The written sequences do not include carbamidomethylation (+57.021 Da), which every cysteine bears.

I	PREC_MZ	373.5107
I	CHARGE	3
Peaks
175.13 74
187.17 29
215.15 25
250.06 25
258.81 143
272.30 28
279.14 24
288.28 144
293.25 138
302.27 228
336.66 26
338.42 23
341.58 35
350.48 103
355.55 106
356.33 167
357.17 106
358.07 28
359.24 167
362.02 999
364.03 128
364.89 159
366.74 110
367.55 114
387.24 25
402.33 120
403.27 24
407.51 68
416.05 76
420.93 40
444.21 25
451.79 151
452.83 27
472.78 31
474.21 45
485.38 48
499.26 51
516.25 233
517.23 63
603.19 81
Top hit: DRDSENNLR (confident, 99%)
Molecular formula: C42H71N17O19; Calculated monoisotopic mass: 1117.5112 Da; Matched intensity: 42%; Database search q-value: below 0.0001; Stretches of unproven order: D1-R2
Explained peaks: y1 (175.13); y2 (288.28); y3 (402.33); y4 (516.25); y4(2+) (258.81); y6(2+) (366.74); b2 (272.30); b3 (387.24); b4 (474.21); b5 (603.19); b5(2+) (302.27); b8(2+) (472.78); b5-H2O(2+) (293.25); b6(2+) or a3 (359.24); p-H2O(3+) (367.55); y3 isotope (403.27); y4 isotope (517.23)

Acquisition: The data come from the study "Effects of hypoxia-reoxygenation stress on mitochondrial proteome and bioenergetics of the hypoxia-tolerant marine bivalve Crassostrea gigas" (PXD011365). The sample was prepared from Magallana gigas. Sample conditions: material: gill mitochondria; extract: phosphoprotein-enriched mitochondrial proteins. For digestion, trypsin was used. The fragment scans are low resolution (about ±0.5 m/z).